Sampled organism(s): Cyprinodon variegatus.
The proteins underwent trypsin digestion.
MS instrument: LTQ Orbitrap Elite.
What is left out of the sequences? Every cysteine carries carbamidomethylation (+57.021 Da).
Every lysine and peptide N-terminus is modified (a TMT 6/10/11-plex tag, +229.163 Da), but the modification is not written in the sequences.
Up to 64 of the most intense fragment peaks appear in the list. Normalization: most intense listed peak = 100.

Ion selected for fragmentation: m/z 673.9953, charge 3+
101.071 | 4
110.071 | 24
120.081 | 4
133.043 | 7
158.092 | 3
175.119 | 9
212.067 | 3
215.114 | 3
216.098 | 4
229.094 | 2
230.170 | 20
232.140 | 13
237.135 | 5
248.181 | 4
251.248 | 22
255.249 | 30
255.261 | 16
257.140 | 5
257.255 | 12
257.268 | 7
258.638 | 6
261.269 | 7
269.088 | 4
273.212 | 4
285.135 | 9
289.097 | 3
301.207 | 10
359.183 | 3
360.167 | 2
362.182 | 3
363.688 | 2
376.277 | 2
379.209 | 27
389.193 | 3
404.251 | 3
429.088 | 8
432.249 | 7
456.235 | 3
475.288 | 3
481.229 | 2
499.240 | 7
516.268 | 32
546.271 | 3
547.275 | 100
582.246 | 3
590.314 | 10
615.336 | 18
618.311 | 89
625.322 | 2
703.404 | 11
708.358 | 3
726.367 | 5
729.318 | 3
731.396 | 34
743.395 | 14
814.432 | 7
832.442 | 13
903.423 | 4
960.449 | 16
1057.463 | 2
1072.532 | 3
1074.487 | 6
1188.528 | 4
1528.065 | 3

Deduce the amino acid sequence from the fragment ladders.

A neutral mass of 2018.964 Da follows from the precursor at m/z 673.9953 with charge 3+.

y series, reading in from the C-terminus, initial value water plus a proton (19.018):
y1 175.119: +156.101 = R
y2 232.140: +57.021 = G
y3 379.209: +147.069 = F
y4 516.268: +137.059 = H
y5 615.336: +99.068 = V
y6 743.395: +128.059 = Q
y7 903.423: +160.028 = C(+57.02)
y8 960.449: +57.026 = G
y9 1074.487: +114.038 = N
y10 1188.528: +114.041 = N
Between the last y ion and the whole peptide (MH+): 831.44 = an unread stretch

b series, read from the N-terminus, beginning at a proton (1.007):
b1 301.207: +300.200 = A with the terminal +229.16
b2 432.249: +131.042 = M
b3 547.275: +115.026 = D
b4 618.311: +71.036 = A
b5 731.396: +113.085 = L/I
b6 832.442: +101.046 = T

Matched to AMDALTNNGCQVHFGR, 2018.962 Da calc. Telling L from I takes more than these masses.

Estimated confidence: near certain
Fragment assignments: 101.071 -> immonium Q | 110.071 -> immonium H | 120.081 -> immonium F | 133.043 -> immonium C(cam) | 158.092 -> y1-NH3 | 175.119 -> y1 | 215.114 -> y2-NH3 | 216.098 -> TN internal | 229.094 -> NN internal | 230.170 -> tag ion | 232.140 -> y2 | 237.135 -> VH internal | 257.140 -> HF-CO internal | 258.638 -> y4²⁺ | 273.212 -> a1 | 285.135 -> HF internal | 289.097 -> CQ internal | 301.207 -> b1 | 362.182 -> y3-NH3 | 363.688 -> y6-NH3²⁺ | 379.209 -> y3 | 404.251 -> a2 | 432.249 -> b2 | 499.240 -> y4-NH3 | 516.268 -> y4 | 547.275 -> b3 | 590.314 -> a4 | 615.336 -> y5 | 618.311 -> b4 | 703.404 -> a5 | 726.367 -> y6-NH3 | 731.396 -> b5 | 743.395 -> y6 | 814.432 -> b6-H2O | 832.442 -> b6 | 903.423 -> y7 | 960.449 -> y8 | 1057.463 -> y9-NH3 | 1074.487 -> y9 | 1188.528 -> y10